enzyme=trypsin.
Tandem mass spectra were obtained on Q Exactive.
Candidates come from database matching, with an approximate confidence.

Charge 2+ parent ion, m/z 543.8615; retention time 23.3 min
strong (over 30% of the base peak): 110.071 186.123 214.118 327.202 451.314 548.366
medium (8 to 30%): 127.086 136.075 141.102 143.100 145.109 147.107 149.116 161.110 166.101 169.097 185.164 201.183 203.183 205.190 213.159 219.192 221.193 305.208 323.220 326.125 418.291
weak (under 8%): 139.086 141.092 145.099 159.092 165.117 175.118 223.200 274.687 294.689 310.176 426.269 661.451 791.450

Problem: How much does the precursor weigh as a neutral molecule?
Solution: 1085.708 Da, from (m/z − 1.00728) × 2.

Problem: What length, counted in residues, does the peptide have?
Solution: 7 amino acid residues.

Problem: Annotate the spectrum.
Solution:
m/z 451.314: y1 +K[iTRAQ8plex]
m/z 548.366: y2 +P
m/z 661.451: y3 +I
m/z 214.118: b2 +NV
m/z 327.202: b3 +I
m/z 426.269: b4 +V
m/z 310.176: b3-NH3
m/z 186.123: a2
m/z 185.164: int VI-CO
m/z 213.159: int VI

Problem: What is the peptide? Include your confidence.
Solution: NVIVIPK[iTRAQ8plex]
Chance of being right: 95%
Other possibilities: none found

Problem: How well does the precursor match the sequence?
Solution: Using the theoretical m/z of 543.8630, one obtains an error of -2.8 ppm.

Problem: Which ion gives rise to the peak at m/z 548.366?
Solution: m/z: 548.366 | Ion: y2 | Description: the last 2 residues (PK), charge 1+

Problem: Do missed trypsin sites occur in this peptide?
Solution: None were missed.